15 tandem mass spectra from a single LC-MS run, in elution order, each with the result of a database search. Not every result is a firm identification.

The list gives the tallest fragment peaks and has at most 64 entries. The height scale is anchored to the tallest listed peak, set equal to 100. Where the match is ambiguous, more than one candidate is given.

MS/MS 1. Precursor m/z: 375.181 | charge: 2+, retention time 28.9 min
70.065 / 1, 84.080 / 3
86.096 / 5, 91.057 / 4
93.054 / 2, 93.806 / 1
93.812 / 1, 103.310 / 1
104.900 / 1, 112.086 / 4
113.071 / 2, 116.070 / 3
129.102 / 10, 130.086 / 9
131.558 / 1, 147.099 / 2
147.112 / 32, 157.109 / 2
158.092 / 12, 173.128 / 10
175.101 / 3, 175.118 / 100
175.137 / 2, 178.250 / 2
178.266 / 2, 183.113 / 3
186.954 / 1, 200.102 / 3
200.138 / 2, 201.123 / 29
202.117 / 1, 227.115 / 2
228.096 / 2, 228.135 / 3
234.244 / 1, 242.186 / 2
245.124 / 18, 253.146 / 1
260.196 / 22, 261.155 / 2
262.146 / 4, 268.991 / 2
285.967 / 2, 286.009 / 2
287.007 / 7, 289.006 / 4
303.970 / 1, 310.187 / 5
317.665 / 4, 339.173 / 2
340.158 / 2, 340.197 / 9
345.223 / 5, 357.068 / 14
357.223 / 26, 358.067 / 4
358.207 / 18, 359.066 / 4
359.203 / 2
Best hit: unassigned

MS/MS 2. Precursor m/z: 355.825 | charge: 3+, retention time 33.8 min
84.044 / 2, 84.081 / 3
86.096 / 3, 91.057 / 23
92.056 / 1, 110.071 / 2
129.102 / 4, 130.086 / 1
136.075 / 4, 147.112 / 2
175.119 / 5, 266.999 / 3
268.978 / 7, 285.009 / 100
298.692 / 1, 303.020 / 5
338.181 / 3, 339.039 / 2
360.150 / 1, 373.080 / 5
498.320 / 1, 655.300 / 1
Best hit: ESGHDTTYR, 0.90
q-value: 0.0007
Stretches of unproven order: E1-H4, D5-T7
Fragment matches:
84.044 / 2 "immonium E-H2O", 84.081 / 3 "?"
86.096 / 3 "?", 91.057 / 23 "?"
92.056 / 1 "?", 110.071 / 2 "immonium H"
129.102 / 4 "?", 130.086 / 1 "?"
136.075 / 4 "immonium Y", 147.112 / 2 "?"
175.119 / 5 "y1+", 266.999 / 3 "?"
268.978 / 7 "?", 285.009 / 100 "?"
298.692 / 1 "?", 303.020 / 5 "?"
338.181 / 3 "y2+", 339.039 / 2 "?"
360.150 / 1 "?", 373.080 / 5 "?"
498.320 / 1 "?", 655.300 / 1 "y5+"

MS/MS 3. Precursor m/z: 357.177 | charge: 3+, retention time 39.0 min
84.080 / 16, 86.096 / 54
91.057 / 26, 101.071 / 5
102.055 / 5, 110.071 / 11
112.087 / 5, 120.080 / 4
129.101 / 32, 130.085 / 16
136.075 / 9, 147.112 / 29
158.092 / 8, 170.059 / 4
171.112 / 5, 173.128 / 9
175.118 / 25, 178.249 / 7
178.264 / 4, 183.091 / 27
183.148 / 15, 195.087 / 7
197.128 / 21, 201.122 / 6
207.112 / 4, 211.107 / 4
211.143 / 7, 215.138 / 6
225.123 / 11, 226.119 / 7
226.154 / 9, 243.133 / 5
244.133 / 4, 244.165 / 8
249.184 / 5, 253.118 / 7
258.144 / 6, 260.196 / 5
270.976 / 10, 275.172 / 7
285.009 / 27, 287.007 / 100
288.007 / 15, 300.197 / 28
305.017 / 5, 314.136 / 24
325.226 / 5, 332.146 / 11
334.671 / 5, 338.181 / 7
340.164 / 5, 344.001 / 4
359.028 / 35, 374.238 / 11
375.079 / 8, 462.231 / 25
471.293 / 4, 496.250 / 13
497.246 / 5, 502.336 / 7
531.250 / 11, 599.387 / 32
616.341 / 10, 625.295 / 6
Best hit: HGHIESAYR, 0.90
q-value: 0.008
Stretches of unproven order: H1-G2, S6-A7
Fragment matches:
84.080 / 16 "?", 86.096 / 54 "immonium L/I"
91.057 / 26 "?", 101.071 / 5 "?"
102.055 / 5 "immonium E", 110.071 / 11 "immonium H"
112.087 / 5 "immonium R-NH3", 120.080 / 4 "?"
129.101 / 32 "?", 130.085 / 16 "?"
136.075 / 9 "immonium Y", 147.112 / 29 "?"
158.092 / 8 "y1-NH3+", 170.059 / 4 "?"
171.112 / 5 "?", 173.128 / 9 "?"
175.118 / 25 "y1+", 178.249 / 7 "?"
178.264 / 4 "?", 183.091 / 27 "?"
183.148 / 15 "?", 195.087 / 7 "b2+"
197.128 / 21 "?", 201.122 / 6 "?"
207.112 / 4 "?", 211.107 / 4 "?"
211.143 / 7 "?", 215.138 / 6 "?"
225.123 / 11 "?", 226.119 / 7 "?"
226.154 / 9 "?", 243.133 / 5 "?"
244.133 / 4 "?", 244.165 / 8 "?"
249.184 / 5 "?", 253.118 / 7 "?"
258.144 / 6 "?", 260.196 / 5 "?"
270.976 / 10 "?", 275.172 / 7 "?"
285.009 / 27 "?", 287.007 / 100 "?"
288.007 / 15 "?", 300.197 / 28 "?"
305.017 / 5 "?", 314.136 / 24 "b3-H2O+"
325.226 / 5 "?", 332.146 / 11 "b3+"
334.671 / 5 "?", 338.181 / 7 "y2+"
340.164 / 5 "?", 344.001 / 4 "?"
359.028 / 35 "?", 374.238 / 11 "?"
375.079 / 8 "?", 462.231 / 25 "?"
471.293 / 4 "?", 496.250 / 13 "y4+"
497.246 / 5 "?", 502.336 / 7 "?"
531.250 / 11 "?", 599.387 / 32 "?"
616.341 / 10 "?", 625.295 / 6 "y5+"

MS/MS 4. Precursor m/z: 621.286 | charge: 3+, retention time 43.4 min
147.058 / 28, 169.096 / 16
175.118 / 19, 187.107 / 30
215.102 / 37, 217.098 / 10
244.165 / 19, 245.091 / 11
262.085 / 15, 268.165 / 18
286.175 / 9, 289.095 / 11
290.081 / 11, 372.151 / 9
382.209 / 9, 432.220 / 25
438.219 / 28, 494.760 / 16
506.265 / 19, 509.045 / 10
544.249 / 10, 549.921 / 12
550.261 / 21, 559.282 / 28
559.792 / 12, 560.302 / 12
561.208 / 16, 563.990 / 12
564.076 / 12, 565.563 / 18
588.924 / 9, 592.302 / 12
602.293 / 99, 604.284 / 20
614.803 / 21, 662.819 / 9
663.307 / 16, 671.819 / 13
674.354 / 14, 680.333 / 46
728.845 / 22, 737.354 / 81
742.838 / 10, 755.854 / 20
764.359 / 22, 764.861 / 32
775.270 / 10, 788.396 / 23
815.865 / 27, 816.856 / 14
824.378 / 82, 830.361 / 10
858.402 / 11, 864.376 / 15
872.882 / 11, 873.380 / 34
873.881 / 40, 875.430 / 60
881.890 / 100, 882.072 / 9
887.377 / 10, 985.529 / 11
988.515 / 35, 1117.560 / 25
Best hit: VDC[+71.0371]NNQELSNNKQER, 0.90
Fragment matches:
147.058 / 28 "?", 169.096 / 16 "?"
175.118 / 19 "y1+", 187.107 / 30 "a2+"
215.102 / 37 "b2+", 217.098 / 10 "?"
244.165 / 19 "?", 245.091 / 11 "?"
262.085 / 15 "internal DC[+71.0371]-CO", 268.165 / 18 "?"
286.175 / 9 "?", 289.095 / 11 "internal C[+71.0371]N"
290.081 / 11 "internal DC[+71.0371]", 372.151 / 9 "internal NQE"
382.209 / 9 "?", 432.220 / 25 "y3+"
438.219 / 28 "y7++", 494.760 / 16 "y8++"
506.265 / 19 "?", 509.045 / 10 "?"
544.249 / 10 "?", 549.921 / 12 "y13+++"
550.261 / 21 "?", 559.282 / 28 "y9++"
559.792 / 12 "?", 560.302 / 12 "?"
561.208 / 16 "?", 563.990 / 12 "?"
564.076 / 12 "?", 565.563 / 18 "?"
588.924 / 9 "?", 592.302 / 12 "?"
602.293 / 99 "?", 604.284 / 20 "?"
614.803 / 21 "y10-NH3++", 662.819 / 9 "?"
663.307 / 16 "?", 671.819 / 13 "y11-NH3++"
674.354 / 14 "y5+", 680.333 / 46 "y11++"
728.845 / 22 "y12-NH3++", 737.354 / 81 "y12++"
742.838 / 10 "?", 755.854 / 20 "?"
764.359 / 22 "?", 764.861 / 32 "?"
775.270 / 10 "?", 788.396 / 23 "y6+"
815.865 / 27 "y13-NH3++", 816.856 / 14 "?"
824.378 / 82 "y13++", 830.361 / 10 "?"
858.402 / 11 "y7-NH3+", 864.376 / 15 "?"
872.882 / 11 "y14-H2O++", 873.380 / 34 "y14-NH3++"
873.881 / 40 "y14-NH3++ M+1", 875.430 / 60 "y7+"
881.890 / 100 "y14++", 882.072 / 9 "?"
887.377 / 10 "?", 985.529 / 11 "?"
988.515 / 35 "y8+", 1117.560 / 25 "y9+"

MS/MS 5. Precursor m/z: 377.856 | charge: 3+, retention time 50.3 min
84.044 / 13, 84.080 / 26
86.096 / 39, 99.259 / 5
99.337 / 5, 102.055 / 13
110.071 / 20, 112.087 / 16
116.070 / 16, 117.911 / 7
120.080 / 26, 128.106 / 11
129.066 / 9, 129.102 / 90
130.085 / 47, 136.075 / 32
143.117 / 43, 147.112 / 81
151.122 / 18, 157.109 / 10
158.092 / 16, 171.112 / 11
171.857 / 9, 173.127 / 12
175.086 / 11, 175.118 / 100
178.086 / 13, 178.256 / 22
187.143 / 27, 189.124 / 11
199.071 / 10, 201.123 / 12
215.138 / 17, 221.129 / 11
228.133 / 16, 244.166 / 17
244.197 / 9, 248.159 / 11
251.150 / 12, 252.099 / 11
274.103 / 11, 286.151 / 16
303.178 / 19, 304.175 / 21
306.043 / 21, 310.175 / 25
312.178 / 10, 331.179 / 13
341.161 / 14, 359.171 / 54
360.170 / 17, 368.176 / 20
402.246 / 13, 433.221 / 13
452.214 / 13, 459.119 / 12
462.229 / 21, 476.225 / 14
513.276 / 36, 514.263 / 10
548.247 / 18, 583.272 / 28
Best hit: unassigned

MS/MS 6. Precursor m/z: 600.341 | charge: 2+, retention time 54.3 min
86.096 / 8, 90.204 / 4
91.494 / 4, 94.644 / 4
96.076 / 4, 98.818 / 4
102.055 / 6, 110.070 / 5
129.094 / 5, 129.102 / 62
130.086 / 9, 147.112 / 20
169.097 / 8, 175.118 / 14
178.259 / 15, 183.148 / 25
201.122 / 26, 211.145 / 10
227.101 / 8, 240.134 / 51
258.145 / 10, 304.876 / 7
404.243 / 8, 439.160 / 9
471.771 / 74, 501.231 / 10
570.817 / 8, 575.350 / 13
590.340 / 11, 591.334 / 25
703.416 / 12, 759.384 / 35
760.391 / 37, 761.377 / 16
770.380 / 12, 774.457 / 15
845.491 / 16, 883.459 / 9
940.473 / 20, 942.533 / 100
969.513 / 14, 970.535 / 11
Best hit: EKPAAQSSLLR, 0.98
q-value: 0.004
Stretches of unproven order: E1-K2, S7-L10
Fragment matches:
86.096 / 8 "immonium L/I", 90.204 / 4 "?"
91.494 / 4 "?", 94.644 / 4 "?"
96.076 / 4 "?", 98.818 / 4 "?"
102.055 / 6 "a1+", 110.070 / 5 "?"
129.094 / 5 "?", 129.102 / 62 "?"
130.086 / 9 "?", 147.112 / 20 "?"
169.097 / 8 "internal PA", 175.118 / 14 "y1+"
178.259 / 15 "?", 183.148 / 25 "?"
201.122 / 26 "internal SL", 211.145 / 10 "?"
227.101 / 8 "?", 240.134 / 51 "b2-H2O+"
258.145 / 10 "b2+", 304.876 / 7 "?"
404.243 / 8 "?", 439.160 / 9 "?"
471.771 / 74 "y9++", 501.231 / 10 "?"
570.817 / 8 "?", 575.350 / 13 "y5+"
590.340 / 11 "?", 591.334 / 25 "prec-H2O++"
703.416 / 12 "y6+", 759.384 / 35 "?"
760.391 / 37 "?", 761.377 / 16 "?"
770.380 / 12 "?", 774.457 / 15 "y7+"
845.491 / 16 "y8+", 883.459 / 9 "?"
940.473 / 20 "?", 942.533 / 100 "y9+"
969.513 / 14 "?", 970.535 / 11 "?"

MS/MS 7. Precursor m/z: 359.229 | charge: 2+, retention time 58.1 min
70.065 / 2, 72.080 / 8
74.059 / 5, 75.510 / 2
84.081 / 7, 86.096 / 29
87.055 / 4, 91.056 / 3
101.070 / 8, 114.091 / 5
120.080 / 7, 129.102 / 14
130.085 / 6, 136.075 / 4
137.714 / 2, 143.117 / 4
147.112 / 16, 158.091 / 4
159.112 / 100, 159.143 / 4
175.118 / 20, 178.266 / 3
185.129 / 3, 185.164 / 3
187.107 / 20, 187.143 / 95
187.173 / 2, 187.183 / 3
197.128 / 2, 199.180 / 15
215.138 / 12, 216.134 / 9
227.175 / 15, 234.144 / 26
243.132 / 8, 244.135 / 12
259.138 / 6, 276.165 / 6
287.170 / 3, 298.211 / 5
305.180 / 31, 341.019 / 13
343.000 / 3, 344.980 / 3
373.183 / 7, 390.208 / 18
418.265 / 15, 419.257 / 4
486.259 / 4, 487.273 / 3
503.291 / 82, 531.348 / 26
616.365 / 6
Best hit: SVLLASK, 0.85 or another sequence or form, 0.15
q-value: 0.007
Stretches of unproven order: S1-V2
Fragment matches:
70.065 / 2 "?", 72.080 / 8 "immonium V"
74.059 / 5 "?", 75.510 / 2 "?"
84.081 / 7 "immonium K-NH3", 86.096 / 29 "immonium L/I"
87.055 / 4 "?", 91.056 / 3 "?"
101.070 / 8 "?", 114.091 / 5 "?"
120.080 / 7 "?", 129.102 / 14 "y1-H2O+"
130.085 / 6 "y1-NH3+", 136.075 / 4 "?"
137.714 / 2 "?", 143.117 / 4 "?"
147.112 / 16 "y1+", 158.091 / 4 "?"
159.112 / 100 "a2+", 159.143 / 4 "?"
175.118 / 20 "?", 178.266 / 3 "?"
185.129 / 3 "internal LA", 185.164 / 3 "?"
187.107 / 20 "b2+", 187.143 / 95 "?"
187.173 / 2 "?", 187.183 / 3 "?"
197.128 / 2 "?", 199.180 / 15 "internal LL-CO"
215.138 / 12 "?", 216.134 / 9 "y2-H2O+"
227.175 / 15 "internal LL", 234.144 / 26 "y2+"
243.132 / 8 "?", 244.135 / 12 "?"
259.138 / 6 "?", 276.165 / 6 "?"
287.170 / 3 "y3-H2O+", 298.211 / 5 "internal LLA"
305.180 / 31 "y3+", 341.019 / 13 "?"
343.000 / 3 "?", 344.980 / 3 "?"
373.183 / 7 "?", 390.208 / 18 "?"
418.265 / 15 "y4+", 419.257 / 4 "?"
486.259 / 4 "?", 487.273 / 3 "?"
503.291 / 82 "?", 531.348 / 26 "y5+"
616.365 / 6 "?"

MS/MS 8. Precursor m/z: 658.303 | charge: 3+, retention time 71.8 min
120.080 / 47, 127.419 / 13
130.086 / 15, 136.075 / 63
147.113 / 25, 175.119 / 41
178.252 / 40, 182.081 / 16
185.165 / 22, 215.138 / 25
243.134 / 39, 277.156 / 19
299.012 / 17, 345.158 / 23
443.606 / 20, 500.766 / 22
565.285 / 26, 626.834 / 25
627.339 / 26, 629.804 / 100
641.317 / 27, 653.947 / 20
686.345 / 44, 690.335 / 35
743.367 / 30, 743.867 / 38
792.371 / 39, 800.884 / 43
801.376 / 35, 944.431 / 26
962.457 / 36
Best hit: (pyro)-QNFDNIEETGNRYPHR, 0.90
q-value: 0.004
Stretches of unproven order: Q1-F3, T9-H15
Fragment matches:
120.080 / 47 "immonium F", 127.419 / 13 "?"
130.086 / 15 "?", 136.075 / 63 "immonium Y"
147.113 / 25 "?", 175.119 / 41 "y1+"
178.252 / 40 "?", 182.081 / 16 "?"
185.165 / 22 "?", 215.138 / 25 "internal IE-CO"
243.134 / 39 "internal IE", 277.156 / 19 "?"
299.012 / 17 "?", 345.158 / 23 "a3+"
443.606 / 20 "?", 500.766 / 22 "y8++"
565.285 / 26 "y9++", 626.834 / 25 "?"
627.339 / 26 "?", 629.804 / 100 "y10++"
641.317 / 27 "?", 653.947 / 20 "?"
686.345 / 44 "y11++", 690.335 / 35 "?"
743.367 / 30 "y12++", 743.867 / 38 "y12++ M+1"
792.371 / 39 "y13-NH3++", 800.884 / 43 "y13++"
801.376 / 35 "?", 944.431 / 26 "?"
962.457 / 36 "?"

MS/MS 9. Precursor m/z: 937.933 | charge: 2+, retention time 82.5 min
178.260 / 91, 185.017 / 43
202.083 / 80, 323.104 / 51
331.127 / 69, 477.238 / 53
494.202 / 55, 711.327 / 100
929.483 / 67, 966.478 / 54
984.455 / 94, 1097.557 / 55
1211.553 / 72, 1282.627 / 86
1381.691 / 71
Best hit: SNEYVANIC[+71.0371]VYADQSK, 0.90
Fragment matches:
178.260 / 91 "?", 185.017 / 43 "?"
202.083 / 80 "b2+", 323.104 / 51 "?"
331.127 / 69 "b3+", 477.238 / 53 "y4+"
494.202 / 55 "?", 711.327 / 100 "y6+"
929.483 / 67 "?", 966.478 / 54 "?"
984.455 / 94 "y8+", 1097.557 / 55 "y9+"
1211.553 / 72 "y10+", 1282.627 / 86 "y11+"
1381.691 / 71 "y12+"

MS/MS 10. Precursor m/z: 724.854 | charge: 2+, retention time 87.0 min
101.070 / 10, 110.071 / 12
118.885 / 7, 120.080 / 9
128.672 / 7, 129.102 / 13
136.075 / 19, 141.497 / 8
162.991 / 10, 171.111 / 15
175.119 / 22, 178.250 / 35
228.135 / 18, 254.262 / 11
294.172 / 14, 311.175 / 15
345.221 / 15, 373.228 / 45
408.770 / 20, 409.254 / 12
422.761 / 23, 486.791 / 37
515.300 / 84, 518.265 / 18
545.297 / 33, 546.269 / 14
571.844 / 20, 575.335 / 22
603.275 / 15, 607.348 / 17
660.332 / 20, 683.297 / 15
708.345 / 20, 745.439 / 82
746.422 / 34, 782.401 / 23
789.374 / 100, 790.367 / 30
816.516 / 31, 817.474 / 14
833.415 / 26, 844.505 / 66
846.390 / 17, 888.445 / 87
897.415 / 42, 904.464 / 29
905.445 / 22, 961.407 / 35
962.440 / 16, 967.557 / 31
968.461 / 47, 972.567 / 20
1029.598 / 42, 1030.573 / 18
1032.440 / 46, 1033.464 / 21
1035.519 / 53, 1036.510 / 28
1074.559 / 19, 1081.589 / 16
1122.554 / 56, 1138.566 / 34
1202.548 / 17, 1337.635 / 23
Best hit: EAKTMVEEDLQR, 0.55 or another sequence or form, 0.45
Fragment matches:
101.070 / 10 "?", 110.071 / 12 "?"
118.885 / 7 "?", 120.080 / 9 "?"
128.672 / 7 "?", 129.102 / 13 "?"
136.075 / 19 "?", 141.497 / 8 "?"
162.991 / 10 "?", 171.111 / 15 "?"
175.119 / 22 "y1+", 178.250 / 35 "?"
228.135 / 18 "?", 254.262 / 11 "?"
294.172 / 14 "?", 311.175 / 15 "b3-H2O+"
345.221 / 15 "?", 373.228 / 45 "?"
408.770 / 20 "?", 409.254 / 12 "?"
422.761 / 23 "?", 486.791 / 37 "?"
515.300 / 84 "?", 518.265 / 18 "?"
545.297 / 33 "?", 546.269 / 14 "?"
571.844 / 20 "?", 575.335 / 22 "?"
603.275 / 15 "?", 607.348 / 17 "?"
660.332 / 20 "b6+", 683.297 / 15 "?"
708.345 / 20 "?", 745.439 / 82 "?"
746.422 / 34 "?", 782.401 / 23 "?"
789.374 / 100 "b7+", 790.367 / 30 "?"
816.516 / 31 "?", 817.474 / 14 "?"
833.415 / 26 "?", 844.505 / 66 "?"
846.390 / 17 "?", 888.445 / 87 "y7+"
897.415 / 42 "?", 904.464 / 29 "?"
905.445 / 22 "?", 961.407 / 35 "?"
962.440 / 16 "?", 967.557 / 31 "?"
968.461 / 47 "?", 972.567 / 20 "?"
1029.598 / 42 "?", 1030.573 / 18 "?"
1032.440 / 46 "?", 1033.464 / 21 "b9+"
1035.519 / 53 "?", 1036.510 / 28 "?"
1074.559 / 19 "?", 1081.589 / 16 "?"
1122.554 / 56 "?", 1138.566 / 34 "?"
1202.548 / 17 "?", 1337.635 / 23 "?"

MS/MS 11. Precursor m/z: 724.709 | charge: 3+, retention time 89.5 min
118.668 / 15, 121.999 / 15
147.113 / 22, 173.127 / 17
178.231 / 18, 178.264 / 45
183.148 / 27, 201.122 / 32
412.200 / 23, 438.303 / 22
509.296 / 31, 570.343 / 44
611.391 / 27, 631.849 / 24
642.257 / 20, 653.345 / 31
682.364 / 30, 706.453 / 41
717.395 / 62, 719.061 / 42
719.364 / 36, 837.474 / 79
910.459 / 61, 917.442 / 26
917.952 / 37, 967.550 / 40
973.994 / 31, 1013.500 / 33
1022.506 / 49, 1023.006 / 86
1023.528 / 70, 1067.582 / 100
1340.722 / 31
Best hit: unknown

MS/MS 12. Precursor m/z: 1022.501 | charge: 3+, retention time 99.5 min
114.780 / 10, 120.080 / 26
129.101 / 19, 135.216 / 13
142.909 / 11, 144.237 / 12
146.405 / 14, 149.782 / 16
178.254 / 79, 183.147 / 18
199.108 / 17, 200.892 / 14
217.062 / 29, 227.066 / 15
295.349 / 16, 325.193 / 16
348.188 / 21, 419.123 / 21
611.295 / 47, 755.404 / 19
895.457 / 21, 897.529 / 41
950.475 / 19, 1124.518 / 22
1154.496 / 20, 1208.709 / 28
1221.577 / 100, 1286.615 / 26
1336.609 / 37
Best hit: [+42.0106]-C[+71.0371]DSPATTGKPTILFIADPC[+71.0371]ETSATLNSK, 0.90
Fragment matches:
114.780 / 10 "?", 120.080 / 26 "immonium F"
129.101 / 19 "y1-H2O+", 135.216 / 13 "?"
142.909 / 11 "?", 144.237 / 12 "?"
146.405 / 14 "?", 149.782 / 16 "?"
178.254 / 79 "?", 183.147 / 18 "?"
199.108 / 17 "internal PT", 200.892 / 14 "?"
217.062 / 29 "b1+", 227.066 / 15 "?"
295.349 / 16 "?", 325.193 / 16 "?"
348.188 / 21 "y3+", 419.123 / 21 "b3+"
611.295 / 47 "y11++", 755.404 / 19 "?"
895.457 / 21 "?", 897.529 / 41 "?"
950.475 / 19 "y9+", 1124.518 / 22 "y10+"
1154.496 / 20 "b11-H2O+", 1208.709 / 28 "?"
1221.577 / 100 "y11+", 1286.615 / 26 "?"
1336.609 / 37 "y12+"

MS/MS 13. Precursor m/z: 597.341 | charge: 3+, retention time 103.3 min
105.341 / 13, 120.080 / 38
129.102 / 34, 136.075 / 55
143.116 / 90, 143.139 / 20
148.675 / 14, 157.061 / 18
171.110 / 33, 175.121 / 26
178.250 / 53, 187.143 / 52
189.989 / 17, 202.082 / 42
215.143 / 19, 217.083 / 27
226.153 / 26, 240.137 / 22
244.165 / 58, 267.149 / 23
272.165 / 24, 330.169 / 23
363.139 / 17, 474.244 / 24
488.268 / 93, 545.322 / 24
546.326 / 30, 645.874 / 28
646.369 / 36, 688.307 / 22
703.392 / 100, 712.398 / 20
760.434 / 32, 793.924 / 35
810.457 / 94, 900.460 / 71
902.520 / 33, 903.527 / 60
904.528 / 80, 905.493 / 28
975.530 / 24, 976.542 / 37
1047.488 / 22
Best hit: no reliable match

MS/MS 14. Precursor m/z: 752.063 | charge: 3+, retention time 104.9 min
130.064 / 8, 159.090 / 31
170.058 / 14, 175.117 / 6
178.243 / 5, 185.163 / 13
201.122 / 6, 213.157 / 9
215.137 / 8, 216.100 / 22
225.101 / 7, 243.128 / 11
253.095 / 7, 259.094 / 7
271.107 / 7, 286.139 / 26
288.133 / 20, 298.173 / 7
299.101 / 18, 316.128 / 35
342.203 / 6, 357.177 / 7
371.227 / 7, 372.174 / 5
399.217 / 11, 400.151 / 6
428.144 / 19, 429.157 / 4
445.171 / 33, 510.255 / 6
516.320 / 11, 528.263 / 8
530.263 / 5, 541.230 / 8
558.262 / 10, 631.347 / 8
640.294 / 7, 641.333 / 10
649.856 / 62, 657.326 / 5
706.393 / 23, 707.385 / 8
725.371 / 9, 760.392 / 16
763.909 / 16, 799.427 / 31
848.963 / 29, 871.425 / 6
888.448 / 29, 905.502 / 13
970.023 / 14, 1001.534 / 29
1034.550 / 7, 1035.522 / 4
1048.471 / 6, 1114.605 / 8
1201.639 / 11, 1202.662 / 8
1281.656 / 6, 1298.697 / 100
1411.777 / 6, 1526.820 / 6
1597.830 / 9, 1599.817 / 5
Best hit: WEEIVADLPSLLQEDNKVR, 0.99
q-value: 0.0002
Stretches of unproven order: N16-V18
Fragment matches:
130.064 / 8 "?", 159.090 / 31 "immonium W"
170.058 / 14 "?", 175.117 / 6 "y1+"
178.243 / 5 "?", 185.163 / 13 "internal IV-CO"
201.122 / 6 "internal SL", 213.157 / 9 "internal IV"
215.137 / 8 "?", 216.100 / 22 "?"
225.101 / 7 "?", 243.128 / 11 "?"
253.095 / 7 "?", 259.094 / 7 "?"
271.107 / 7 "?", 286.139 / 26 "internal VAD"
288.133 / 20 "a2+", 298.173 / 7 "internal LPS"
299.101 / 18 "?", 316.128 / 35 "b2+"
342.203 / 6 "internal EIV", 357.177 / 7 "?"
371.227 / 7 "?", 372.174 / 5 "internal EEI"
399.217 / 11 "?", 400.151 / 6 "?"
428.144 / 19 "?", 429.157 / 4 "?"
445.171 / 33 "b3+", 510.255 / 6 "?"
516.320 / 11 "y4+", 528.263 / 8 "?"
530.263 / 5 "?", 541.230 / 8 "?"
558.262 / 10 "b4+", 631.347 / 8 "y5+"
640.294 / 7 "?", 641.333 / 10 "y11-NH3++"
649.856 / 62 "y11++", 657.326 / 5 "b5+"
706.393 / 23 "y12++", 707.385 / 8 "?"
725.371 / 9 "?", 760.392 / 16 "y6+"
763.909 / 16 "y13++", 799.427 / 31 "y14++"
848.963 / 29 "y15++", 871.425 / 6 "y7-NH3+"
888.448 / 29 "y7+", 905.502 / 13 "y16++"
970.023 / 14 "y17++", 1001.534 / 29 "y8+"
1034.550 / 7 "y18++", 1035.522 / 4 "b9-H2O+"
1048.471 / 6 "?", 1114.605 / 8 "y9+"
1201.639 / 11 "y10+", 1202.662 / 8 "?"
1281.656 / 6 "y11-NH3+", 1298.697 / 100 "y11+"
1411.777 / 6 "y12+", 1526.820 / 6 "y13+"
1597.830 / 9 "y14+", 1599.817 / 5 "?"

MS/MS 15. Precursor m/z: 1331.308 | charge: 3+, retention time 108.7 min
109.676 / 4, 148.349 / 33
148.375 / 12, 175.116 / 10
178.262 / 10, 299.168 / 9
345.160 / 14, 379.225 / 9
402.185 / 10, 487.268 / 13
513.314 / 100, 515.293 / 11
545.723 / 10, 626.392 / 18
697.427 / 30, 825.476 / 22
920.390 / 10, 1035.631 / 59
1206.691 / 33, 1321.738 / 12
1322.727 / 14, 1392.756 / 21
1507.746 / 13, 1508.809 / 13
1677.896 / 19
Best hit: not identified

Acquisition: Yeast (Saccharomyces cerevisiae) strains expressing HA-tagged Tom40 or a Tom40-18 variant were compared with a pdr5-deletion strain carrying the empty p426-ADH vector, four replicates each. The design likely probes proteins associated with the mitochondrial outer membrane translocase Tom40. The sample: organism: Saccharomyces cerevisiae. Digestion enzyme: trypsin. Frag. method: HCD.